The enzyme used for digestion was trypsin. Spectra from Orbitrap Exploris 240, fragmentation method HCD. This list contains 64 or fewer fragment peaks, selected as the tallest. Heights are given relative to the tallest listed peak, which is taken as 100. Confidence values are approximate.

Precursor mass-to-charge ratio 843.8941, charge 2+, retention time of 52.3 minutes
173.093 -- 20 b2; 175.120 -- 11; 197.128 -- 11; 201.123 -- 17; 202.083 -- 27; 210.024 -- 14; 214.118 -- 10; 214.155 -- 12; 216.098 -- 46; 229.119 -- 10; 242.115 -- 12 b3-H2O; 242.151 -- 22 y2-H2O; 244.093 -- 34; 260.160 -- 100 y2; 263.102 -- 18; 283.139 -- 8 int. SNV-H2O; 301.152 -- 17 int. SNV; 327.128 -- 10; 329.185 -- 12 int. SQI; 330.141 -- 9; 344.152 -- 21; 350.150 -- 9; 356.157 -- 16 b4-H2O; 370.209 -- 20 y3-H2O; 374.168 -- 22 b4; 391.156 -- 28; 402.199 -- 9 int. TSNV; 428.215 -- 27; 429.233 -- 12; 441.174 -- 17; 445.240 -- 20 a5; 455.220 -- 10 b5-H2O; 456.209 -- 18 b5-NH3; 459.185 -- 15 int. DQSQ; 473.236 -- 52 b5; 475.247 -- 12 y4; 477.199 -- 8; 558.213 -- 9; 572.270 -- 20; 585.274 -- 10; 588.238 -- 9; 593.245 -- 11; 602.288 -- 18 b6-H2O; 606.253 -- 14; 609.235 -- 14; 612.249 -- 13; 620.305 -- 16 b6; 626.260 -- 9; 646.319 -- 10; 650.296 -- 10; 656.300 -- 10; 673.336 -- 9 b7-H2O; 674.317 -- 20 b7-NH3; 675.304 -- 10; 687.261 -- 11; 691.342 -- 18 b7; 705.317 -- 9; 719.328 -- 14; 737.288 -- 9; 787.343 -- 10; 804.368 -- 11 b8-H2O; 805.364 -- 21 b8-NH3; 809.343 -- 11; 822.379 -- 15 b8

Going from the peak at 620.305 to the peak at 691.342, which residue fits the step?
The step is 71.037; alanine (A) has residue mass 71.037 and matches it.

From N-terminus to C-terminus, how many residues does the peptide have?
The peptide is 15 residues long.

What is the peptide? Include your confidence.
ATSNVFAMFDQSQIQ (confidence 99%)

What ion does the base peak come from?
What appears at m/z 260.160 is y2, namely the last 2 residues (IQ), charge 1+.

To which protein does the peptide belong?
Myosin regulatory light polypeptide 9 (MYL9, P24844), residues 18 to 32; number of other genes with the same peptide: 2.